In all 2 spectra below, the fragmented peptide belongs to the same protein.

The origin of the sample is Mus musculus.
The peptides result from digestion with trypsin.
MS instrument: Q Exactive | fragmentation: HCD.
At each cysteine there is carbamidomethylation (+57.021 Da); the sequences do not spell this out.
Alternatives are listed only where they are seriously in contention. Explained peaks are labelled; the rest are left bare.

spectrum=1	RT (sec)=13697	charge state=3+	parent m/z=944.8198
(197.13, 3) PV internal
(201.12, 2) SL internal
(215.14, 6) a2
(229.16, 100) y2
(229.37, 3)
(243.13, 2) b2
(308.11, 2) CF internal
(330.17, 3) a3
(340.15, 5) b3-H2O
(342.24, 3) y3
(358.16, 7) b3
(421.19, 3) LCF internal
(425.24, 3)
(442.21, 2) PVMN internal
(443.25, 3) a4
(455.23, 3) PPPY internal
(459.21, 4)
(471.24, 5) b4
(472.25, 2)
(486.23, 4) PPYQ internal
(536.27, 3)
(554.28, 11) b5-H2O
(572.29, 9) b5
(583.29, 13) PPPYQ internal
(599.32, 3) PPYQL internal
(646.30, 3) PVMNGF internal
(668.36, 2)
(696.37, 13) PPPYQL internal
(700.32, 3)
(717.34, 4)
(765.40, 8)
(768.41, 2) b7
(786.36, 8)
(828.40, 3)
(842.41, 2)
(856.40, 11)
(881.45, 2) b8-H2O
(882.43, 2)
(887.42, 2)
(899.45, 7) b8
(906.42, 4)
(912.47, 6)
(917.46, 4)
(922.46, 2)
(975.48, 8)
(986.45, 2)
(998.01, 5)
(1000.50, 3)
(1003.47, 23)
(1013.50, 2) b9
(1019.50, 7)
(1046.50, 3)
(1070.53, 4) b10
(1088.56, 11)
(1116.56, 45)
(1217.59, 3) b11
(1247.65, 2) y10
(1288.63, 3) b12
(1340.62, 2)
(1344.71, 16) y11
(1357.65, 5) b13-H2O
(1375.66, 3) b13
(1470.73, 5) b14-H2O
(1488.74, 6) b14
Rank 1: EIDITPVMNGFASLPPPYQLCFIPL
Estimated probability: 99%
Alternative assignments: none found

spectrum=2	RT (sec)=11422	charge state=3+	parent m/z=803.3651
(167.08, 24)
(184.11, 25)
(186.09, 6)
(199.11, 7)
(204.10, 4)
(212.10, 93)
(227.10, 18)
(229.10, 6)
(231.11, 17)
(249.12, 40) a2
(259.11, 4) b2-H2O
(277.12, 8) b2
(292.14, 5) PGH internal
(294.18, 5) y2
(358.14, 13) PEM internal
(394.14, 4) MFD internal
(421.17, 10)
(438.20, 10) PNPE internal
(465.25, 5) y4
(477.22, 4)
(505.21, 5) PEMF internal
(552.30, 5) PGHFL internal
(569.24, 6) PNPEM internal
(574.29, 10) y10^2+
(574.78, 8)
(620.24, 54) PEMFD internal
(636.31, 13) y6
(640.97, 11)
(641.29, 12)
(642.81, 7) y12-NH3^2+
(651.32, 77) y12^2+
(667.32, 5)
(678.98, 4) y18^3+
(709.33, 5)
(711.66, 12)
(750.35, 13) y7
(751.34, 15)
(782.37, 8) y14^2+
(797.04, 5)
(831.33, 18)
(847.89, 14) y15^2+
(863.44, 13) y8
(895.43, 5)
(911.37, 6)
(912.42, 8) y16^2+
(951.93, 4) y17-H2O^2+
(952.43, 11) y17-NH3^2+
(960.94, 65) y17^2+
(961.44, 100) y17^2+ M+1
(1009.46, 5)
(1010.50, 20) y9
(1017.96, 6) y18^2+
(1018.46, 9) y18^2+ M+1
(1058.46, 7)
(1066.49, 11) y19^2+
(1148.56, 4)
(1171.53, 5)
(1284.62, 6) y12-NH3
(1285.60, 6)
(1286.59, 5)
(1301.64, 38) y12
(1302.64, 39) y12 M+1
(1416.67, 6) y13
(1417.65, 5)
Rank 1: EFPNPEMFDPGHFLNGNGNFK
Estimated probability: 99%
Alternative assignments: none found

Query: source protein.
Cytochrome P450 2C29 (Cyp2c29, Q64458).

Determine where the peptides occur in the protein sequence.
EFPNPEMFDPGHFLNGNGNFK (400-420), EIDITPVMNGFASLPPPYQLCFIPL (466-490).

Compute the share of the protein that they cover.
Residue count: 46 covered of 490 total (9%).